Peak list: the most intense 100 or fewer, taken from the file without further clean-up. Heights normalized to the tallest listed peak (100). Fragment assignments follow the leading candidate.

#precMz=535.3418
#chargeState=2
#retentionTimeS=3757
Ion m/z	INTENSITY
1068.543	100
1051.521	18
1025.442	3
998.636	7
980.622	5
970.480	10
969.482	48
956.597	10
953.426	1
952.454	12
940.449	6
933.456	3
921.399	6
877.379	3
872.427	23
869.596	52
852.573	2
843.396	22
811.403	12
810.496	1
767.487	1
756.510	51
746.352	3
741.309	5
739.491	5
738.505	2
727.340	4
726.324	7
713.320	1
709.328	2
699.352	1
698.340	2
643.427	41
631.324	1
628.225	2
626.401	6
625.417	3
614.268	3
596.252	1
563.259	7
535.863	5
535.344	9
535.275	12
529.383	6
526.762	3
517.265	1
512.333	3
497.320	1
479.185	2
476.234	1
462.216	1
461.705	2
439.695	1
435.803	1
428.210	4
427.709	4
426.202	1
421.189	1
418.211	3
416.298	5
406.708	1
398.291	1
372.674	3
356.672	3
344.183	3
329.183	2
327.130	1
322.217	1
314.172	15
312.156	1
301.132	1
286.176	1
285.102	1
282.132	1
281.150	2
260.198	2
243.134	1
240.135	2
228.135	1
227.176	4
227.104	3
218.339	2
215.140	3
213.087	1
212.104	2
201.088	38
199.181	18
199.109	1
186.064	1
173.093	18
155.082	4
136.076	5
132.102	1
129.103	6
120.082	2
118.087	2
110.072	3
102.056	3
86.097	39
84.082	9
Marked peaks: 869.596 y7+; 756.510 y6+; 643.427 y5+; 86.097 immonium L/I; 201.088 b2+; 199.181 LL-CO internal; 173.093 a2+; 314.172 b3+; 535.344 parent++; 84.082 immonium K-NH3; 998.636 y8+; 529.383 y4+; 626.401 y5-NH3+; 980.622 y8-H2O+; 739.491 y6-NH3+; 416.298 y3+; 227.176 LL internal; 102.056 immonium E; 512.333 NLRK internal; 215.140 EL-CO internal; 852.573 y7-NH3+; 260.198 y2+; 132.102 y1+; 322.217 y5++; 228.135 LN internal; 243.134 EL internal; 398.291 y3-H2O+; 286.176 a3+; 497.320 LNLR internal
Call: AELLNLRKI 99%
Mods: none
Chemical formula: C48H88N14O13
Calculated monoisotopic mass: 1068.6655 Da
Protein match: Transketolase (TKT, P29401)
Location: 95-103

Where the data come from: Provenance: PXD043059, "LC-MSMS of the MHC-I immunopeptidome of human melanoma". Material from Homo sapiens was analysed. The sample: extract: MHC class I immunoprecipitated peptides. No protease was added before measurement. Recorded on orbitrap.